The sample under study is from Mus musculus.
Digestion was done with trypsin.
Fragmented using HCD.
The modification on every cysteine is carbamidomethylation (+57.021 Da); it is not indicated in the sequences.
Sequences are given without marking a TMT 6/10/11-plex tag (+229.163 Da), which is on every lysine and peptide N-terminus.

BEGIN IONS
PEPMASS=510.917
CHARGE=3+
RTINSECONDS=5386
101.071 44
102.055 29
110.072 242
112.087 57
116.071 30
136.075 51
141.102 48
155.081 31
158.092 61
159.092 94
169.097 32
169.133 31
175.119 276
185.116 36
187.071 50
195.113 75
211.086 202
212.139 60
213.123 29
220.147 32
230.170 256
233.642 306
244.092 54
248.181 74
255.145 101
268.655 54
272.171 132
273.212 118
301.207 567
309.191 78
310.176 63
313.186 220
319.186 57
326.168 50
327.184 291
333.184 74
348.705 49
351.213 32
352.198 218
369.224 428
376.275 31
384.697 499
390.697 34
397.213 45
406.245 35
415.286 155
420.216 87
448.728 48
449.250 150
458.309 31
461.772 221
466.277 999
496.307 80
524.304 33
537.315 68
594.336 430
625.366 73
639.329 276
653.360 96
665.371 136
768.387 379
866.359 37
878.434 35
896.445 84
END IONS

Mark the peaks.
y1 175.119
y2 272.171
y3 369.224
y3²⁺ 185.116
y4 466.277
y4²⁺ 233.642
y5 537.315
y6 594.336
y7 665.371
b1 301.207
b5 866.359
y1-NH3 158.092
y2-NH3 255.145
y3-H2O 351.213
y3-NH3 352.198
y4-NH3 449.250
b4-H3PO4 653.360
b5-H3PO4 768.387
b7-H3PO4 896.445
a1 273.212
int. AP-CO 141.102
int. AP 169.097
int. DA 187.071
int. PP 195.113
int. DAG 244.092
imm(R-NH3) 112.087
imm(W) 159.092
tag ion 230.170

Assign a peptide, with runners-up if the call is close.
APS[+79.9663]WDAGAPPPR
Confidence in the match: high, 99%
Close rivals: none

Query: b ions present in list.
b1 and b5.

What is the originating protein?
G protein-regulated inducer of neurite outgrowth 1 (Gprin1, Q3UNH4), residues 712 to 723.

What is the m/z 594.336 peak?
The peak at m/z 594.336 is y6: the last 6 residues (GAPPPR), charge 1+.

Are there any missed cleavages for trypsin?
None present.